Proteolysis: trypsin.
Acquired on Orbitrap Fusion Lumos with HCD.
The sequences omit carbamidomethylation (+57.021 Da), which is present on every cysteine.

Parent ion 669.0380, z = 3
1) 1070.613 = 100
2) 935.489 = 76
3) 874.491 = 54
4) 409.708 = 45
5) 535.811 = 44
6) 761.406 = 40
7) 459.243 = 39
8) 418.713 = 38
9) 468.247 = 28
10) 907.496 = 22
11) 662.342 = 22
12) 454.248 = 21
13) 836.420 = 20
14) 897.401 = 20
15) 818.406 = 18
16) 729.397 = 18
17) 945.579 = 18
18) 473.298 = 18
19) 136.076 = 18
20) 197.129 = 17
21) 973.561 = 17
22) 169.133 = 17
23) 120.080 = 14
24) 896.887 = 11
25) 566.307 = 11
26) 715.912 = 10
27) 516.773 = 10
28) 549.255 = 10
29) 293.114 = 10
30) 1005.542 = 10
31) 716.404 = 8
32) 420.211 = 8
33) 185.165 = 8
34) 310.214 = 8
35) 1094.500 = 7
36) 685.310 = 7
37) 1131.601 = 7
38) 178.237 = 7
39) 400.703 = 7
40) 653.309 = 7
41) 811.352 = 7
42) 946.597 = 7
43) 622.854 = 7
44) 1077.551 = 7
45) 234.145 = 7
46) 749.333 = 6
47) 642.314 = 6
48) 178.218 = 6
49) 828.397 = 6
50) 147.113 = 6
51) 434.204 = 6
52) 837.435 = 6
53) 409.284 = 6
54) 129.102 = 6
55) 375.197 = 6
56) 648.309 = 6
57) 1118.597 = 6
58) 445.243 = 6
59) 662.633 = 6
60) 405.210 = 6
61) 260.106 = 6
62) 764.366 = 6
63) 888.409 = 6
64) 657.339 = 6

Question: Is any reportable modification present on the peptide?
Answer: No, there is none to report.

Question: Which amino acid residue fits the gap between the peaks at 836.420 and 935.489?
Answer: The step is 99.069; valine (V) has residue mass 99.068 and matches it.

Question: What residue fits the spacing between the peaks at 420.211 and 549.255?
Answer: gap=129.044; residue=glutamate (E); residue mass=129.043

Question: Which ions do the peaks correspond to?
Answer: 147.113 = y1 +K; 234.145 = y2 +S; 420.211 = y4 +GE; 549.255 = y5 +E; 662.342 = y6 +I; 761.406 = y7 +V; 874.491 = y8 +I; 973.561 = y9 +V; 1070.613 = y10 +P; 535.811 = y10++; 375.197 = b6++; 836.420 = b7 +S; 418.713 = b7++; 935.489 = b8 +V; 468.247 = b8++; 516.773 = b9++ +P; 1131.601 = b10 +V; 566.307 = b10++; 622.854 = b11++ +I; 129.102 = y1-H2O; 818.406 = b7-H2O; 409.708 = b7-H2O++; 459.243 = b8-H2O++; 907.496 = a8; 169.133 = int VP-CO; 197.129 = int VP; 310.214 = int PVI; 409.284 = int VPVI

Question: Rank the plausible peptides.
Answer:
- HRWPATSVPVIVIEGESK - 0.99

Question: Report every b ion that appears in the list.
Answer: b6, b7, b8, b9, b10 and b11.

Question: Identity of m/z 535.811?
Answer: m/z 535.811 is labelled y10++, which refers to the last 10 residues (PVIVIEGESK), charge 2+.

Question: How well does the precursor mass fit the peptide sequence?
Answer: Referenced to the computed m/z of 669.0337, the error is +6.4 ppm.

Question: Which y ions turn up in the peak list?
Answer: y1, y2, y4, y5, y6, y7, y8, y9 and y10.